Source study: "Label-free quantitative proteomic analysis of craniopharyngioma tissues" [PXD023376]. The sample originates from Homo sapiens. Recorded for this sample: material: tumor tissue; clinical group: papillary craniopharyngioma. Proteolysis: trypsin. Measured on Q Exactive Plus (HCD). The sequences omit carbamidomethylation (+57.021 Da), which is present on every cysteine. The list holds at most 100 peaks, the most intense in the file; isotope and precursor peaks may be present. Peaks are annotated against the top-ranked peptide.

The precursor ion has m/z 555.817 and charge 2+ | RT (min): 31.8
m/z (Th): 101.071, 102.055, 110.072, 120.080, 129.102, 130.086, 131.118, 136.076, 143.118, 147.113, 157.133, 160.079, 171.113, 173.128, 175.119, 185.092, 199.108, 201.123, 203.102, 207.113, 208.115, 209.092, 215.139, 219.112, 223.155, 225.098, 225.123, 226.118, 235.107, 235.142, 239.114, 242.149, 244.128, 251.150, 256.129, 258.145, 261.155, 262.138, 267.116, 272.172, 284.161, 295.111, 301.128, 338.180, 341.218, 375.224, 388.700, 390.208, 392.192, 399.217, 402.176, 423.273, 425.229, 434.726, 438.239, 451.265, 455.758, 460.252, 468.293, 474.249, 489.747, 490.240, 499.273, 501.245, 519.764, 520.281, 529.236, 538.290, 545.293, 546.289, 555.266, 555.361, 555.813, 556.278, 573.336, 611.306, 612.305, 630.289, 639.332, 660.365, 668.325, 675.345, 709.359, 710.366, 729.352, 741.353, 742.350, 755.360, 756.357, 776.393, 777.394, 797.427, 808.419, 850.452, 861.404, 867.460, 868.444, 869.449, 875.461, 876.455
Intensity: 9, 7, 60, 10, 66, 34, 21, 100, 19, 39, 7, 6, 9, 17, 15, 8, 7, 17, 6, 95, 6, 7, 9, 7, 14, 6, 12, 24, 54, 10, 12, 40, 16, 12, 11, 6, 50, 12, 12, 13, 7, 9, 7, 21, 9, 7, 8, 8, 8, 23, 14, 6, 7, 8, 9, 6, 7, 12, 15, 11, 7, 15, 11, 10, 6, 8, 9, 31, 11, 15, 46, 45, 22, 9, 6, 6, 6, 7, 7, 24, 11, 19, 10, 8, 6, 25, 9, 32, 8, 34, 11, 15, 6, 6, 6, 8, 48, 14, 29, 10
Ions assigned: 147.11 y1+ | 261.16 y2+ | 460.25 y4+ | 573.34 y5+ | 660.37 y6+ | 797.43 y7+ | 399.22 y7++ | 455.76 y8++ | 499.27 y9++ | 201.12 b2+ | 451.27 b4+ | 129.10 y1-H2O+ | 130.09 y1-NH3+ | 244.13 y2-NH3+ | 390.21 y7-H2O++ | 474.25 b9-NH3++ | 173.13 a2+ | 423.27 a4+ | 555.81 precursor++ | 338.18 internal-SLH | 101.07 Imm-Q | 110.07 Imm-H
First choice: LSLHSIAQNK
Confidence: secure, 99%
Modifications: none; Theoretical neutral mass: 1109.6193 Da; Cleavages seen: 8 of 9; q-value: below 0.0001; From protein: Guanine nucleotide exchange factor VAV2 (VAV2, P52735); Residues: 115-124; Precursor neutral mass: 1109.619 Da